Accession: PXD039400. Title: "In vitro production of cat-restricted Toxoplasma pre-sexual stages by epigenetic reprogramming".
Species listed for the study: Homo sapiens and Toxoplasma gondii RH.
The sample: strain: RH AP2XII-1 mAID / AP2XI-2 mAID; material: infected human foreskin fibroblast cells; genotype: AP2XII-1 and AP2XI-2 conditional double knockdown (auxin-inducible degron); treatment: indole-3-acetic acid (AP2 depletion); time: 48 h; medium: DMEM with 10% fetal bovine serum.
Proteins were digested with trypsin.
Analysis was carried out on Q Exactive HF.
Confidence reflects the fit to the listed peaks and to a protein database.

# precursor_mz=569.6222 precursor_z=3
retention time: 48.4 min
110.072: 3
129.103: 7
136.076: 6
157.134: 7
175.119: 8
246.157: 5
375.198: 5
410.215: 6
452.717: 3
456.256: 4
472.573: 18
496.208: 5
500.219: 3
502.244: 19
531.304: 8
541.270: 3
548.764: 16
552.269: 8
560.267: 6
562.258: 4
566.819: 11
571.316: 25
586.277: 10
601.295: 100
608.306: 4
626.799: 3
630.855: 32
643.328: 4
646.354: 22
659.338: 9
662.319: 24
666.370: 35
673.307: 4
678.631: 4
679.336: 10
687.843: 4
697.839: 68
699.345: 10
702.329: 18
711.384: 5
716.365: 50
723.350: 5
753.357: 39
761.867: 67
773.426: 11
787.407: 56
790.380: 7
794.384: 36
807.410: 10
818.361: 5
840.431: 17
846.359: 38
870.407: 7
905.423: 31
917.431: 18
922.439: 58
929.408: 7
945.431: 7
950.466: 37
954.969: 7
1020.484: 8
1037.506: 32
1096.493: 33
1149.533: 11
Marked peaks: 175.119 is y1 +R, 246.157 is y2 +A, 375.198 is y3 +E, 601.295 is y5 +PE, 500.219 is y9++, 1096.493 is y10 +P, 626.799 is y11++ +R, 662.319 is y12++ +A, 697.839 is y13++ +A, 761.867 is y14++ +Q, 753.357 is y14-NH3++, 157.134 is a2, 496.208 is internal PPADD
What it could be:
- ALQAARPPADDPEEAR (prob. 0.99)
PTMs: none
Formula: C71H115N23O26
Monoisotopic mass: 1705.8384 Da
Matched intensity: 32%
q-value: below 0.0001
Observed mass: 1705.845 Da